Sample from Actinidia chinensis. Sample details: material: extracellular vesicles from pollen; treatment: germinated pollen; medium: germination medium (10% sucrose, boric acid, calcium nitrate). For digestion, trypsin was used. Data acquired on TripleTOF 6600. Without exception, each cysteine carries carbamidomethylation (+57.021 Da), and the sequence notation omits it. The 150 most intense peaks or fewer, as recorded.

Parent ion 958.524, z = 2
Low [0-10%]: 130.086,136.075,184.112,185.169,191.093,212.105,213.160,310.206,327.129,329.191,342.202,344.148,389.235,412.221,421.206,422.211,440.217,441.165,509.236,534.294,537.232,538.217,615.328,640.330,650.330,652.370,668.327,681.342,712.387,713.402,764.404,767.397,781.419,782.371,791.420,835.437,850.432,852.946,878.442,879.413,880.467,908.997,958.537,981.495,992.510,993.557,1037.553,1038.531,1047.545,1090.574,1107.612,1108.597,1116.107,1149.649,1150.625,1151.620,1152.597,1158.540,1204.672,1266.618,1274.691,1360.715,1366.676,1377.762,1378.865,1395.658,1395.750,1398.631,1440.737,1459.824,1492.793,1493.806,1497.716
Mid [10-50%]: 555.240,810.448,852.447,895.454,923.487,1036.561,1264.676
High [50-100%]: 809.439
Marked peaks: y3 +LEK at 389.24, y5 +PE at 615.33, y6 +P at 712.39, y7 +P at 809.44, y8 +N at 923.49, y9 +L at 1036.56, y10 +L at 1149.65, y11 +D at 1264.68, y12 +I at 1377.76, y13 +D at 1492.79, y15^2+ +PN at 852.45, y16^2+ +L at 909.00, b2 +VL at 213.16, b6 at 652.37, b7 +D at 767.40, b8 +L at 880.47, b9 +L at 993.56, b10 +N at 1107.61, b11 +P at 1204.67, y1-NH3 at 130.09, y7-H2O at 791.42, y12-NH3 at 1360.72, b10-NH3 at 1090.57, internal-PN at 212.11, internal-PND at 327.13, internal-IDL at 342.20, internal-PPPE at 421.21, internal-LPND at 440.22, internal-PPPEL at 534.29, internal-PNDID at 555.24, internal-PNDIDL at 668.33, y7 M+1 at 810.45, y15^2+ M+1 at 852.95, y13 M+1 at 1493.81
Top candidate: VLPNDIDLLNPPPELEK
Match probability: 99%
Not ruled out: none in contention
Modifications: none
Formula: C87H142N20O28
Cleavages seen: 12 of 16
Organism: Actinidia chinensis
Order not shown by the fragments: P3-N4, P13-E14, L15-K17